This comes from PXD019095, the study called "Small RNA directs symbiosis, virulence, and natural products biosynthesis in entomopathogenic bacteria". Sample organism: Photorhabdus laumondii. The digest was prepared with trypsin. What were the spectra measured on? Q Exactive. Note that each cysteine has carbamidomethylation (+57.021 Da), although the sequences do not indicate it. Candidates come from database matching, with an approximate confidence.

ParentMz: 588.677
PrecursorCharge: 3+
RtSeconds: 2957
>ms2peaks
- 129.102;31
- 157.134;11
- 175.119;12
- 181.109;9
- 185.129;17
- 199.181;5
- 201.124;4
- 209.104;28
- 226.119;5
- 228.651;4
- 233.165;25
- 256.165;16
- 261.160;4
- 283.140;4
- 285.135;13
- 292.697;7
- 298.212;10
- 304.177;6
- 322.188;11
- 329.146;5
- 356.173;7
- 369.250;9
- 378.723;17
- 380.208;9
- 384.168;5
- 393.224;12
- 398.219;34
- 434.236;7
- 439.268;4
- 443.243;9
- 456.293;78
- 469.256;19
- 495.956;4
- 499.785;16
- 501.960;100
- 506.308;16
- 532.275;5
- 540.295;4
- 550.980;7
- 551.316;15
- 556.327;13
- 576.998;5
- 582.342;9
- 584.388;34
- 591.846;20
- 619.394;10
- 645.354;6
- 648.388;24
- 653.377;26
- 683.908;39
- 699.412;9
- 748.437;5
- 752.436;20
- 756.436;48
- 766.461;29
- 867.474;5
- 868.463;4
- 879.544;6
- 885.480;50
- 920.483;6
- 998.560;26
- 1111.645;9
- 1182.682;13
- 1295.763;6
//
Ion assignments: 175.119 y1 +R, 456.293 y4 +PLA, 228.651 y4(2+), 584.388 y5 +K, 292.697 y5(2+), 699.412 y6 +D, 756.436 y7 +G, 378.723 y7(2+), 885.480 y8 +E, 443.243 y8(2+), 998.560 y9 +L, 499.785 y9(2+), 1111.645 y10 +L, 556.327 y10(2+), 1182.682 y11 +A, 591.846 y11(2+), 1295.763 y12 +I, 648.388 y12(2+), 683.908 y13(2+) +A, 752.436 y14(2+) +H, 501.960 y14(3+), 550.980 y15(3+) +F, 261.160 b2 +LF, 398.219 b3 +H, 469.256 b4 +A, 582.342 b5 +I, 653.377 b6 +A, 766.461 b7 +L, 879.544 b8 +L, 439.268 y4-NH3, 867.474 y8-H2O, 434.236 y8-H2O(2+), 380.208 b3-H2O, 233.165 a2, 157.134 int(AI-CO), 181.109 int(HA-CO), 185.129 int(AI), 209.104 int(HA), 256.165 int(AIA), 285.135 int(FH), 298.212 int(IAL), 322.188 int(HAI), 356.173 int(FHA), 369.250 int(AIAL), 393.224 int(HAIA), 868.463 y8-H2O iso1
First choice: LFHAIALLEGDKPLAR
Match probability: 99%
Calculated monoisotopic mass: 1763.0094 Da; Intensity explained: 86%; Cleavages seen: 13 of 15; From protein: ABC transporter substrate-binding protein (GPY51_01635, A0A6L9JFS6); Location: 57-72; Neutral mass: 1763.009 Da; Order not fixed by the main ion series: P13-A15